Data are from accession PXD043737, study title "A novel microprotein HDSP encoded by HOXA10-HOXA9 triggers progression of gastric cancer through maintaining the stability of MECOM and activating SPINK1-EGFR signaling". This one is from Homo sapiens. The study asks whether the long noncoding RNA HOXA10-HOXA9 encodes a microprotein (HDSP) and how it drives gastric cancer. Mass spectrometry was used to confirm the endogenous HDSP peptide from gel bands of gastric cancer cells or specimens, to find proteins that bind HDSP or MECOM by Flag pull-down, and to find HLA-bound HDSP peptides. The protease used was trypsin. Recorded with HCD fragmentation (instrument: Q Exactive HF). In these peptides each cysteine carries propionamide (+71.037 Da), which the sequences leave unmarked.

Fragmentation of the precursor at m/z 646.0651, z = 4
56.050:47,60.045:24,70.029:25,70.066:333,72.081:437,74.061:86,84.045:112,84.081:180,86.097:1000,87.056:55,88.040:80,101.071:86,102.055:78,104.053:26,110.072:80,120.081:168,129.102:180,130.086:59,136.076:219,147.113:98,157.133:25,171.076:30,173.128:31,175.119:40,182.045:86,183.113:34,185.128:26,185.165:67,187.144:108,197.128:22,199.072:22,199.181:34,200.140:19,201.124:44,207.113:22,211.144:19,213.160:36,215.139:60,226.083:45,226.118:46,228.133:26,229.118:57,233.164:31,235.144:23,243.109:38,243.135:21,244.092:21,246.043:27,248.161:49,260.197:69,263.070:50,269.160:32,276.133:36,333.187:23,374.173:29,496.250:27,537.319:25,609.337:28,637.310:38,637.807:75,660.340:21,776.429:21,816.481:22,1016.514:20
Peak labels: y1+ +R = 175.119; y3+ +TG = 333.187; y4+ +Y = 496.250; y5+ +L = 609.337; y8+ +PFY = 1016.514; b2+ +DM(ox) = 263.070; b2-CH4SO+ = 199.072; a1+ = 88.040; int VL-CO = 185.165; int QV-CO = 200.140; int LD-CO = 201.124; int VL = 213.160; int EN-H2O = 226.083; int QV = 228.133; int LD = 229.118; int NQ = 243.109; int EN = 244.092; immonium P = 70.066; immonium V = 72.081; immonium T = 74.061; immonium E-H2O = 84.045; immonium K-NH3 = 84.081; immonium L/I = 86.097; immonium N = 87.056; immonium Q = 101.071; immonium E = 102.055; immonium M = 104.053; immonium F = 120.081; immonium Y = 136.076
Putative IDs:
- DM(ox)NQVLDAYENKKPFYLYTGR (prob. 0.90)
Chemical formula: C116H173N29O36S
Matched intensity: 68%
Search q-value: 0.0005
Species: Homo sapiens
Measured neutral mass: 2580.231 Da